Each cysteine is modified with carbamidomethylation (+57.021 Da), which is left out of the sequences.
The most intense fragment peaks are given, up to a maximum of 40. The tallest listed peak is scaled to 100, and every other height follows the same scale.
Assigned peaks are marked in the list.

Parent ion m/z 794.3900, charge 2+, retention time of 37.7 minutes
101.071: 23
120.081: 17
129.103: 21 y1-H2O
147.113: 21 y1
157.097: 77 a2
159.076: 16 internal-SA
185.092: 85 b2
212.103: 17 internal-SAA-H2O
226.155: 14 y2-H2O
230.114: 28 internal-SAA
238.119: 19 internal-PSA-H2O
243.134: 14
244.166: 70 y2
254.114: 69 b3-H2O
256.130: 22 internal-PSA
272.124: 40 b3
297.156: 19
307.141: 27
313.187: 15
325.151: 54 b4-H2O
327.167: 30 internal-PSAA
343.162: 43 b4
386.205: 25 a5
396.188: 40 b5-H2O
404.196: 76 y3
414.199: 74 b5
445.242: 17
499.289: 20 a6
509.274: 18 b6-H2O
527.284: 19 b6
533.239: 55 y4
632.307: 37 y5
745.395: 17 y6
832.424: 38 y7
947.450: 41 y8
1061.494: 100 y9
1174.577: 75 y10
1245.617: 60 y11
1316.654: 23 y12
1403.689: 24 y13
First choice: SPSAALNDSLVECPK - 99%
Modifications: only the fixed ones
Calculated monoisotopic mass: 1586.7610 Da
Matched intensity: 91%
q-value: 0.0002
Protein match: Centrosomal protein of 55 kDa (Cep55, Q8BT07)
Location: 426-440
Measured neutral mass: 1586.765 Da
Residues the ladder does not order: S1-P2

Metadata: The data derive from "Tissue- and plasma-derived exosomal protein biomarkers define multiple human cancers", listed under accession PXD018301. Species listed for the study: Homo sapiens and Mus musculus. Conditions of this sample: strain: AsPC-1 (pancreatic cancer cell line); material: exosomes from cell culture supernatant; extract: sequential ultracentrifugation, tryptic digest. Peptides were produced with trypsin as the protease. Peptides were fragmented with HCD.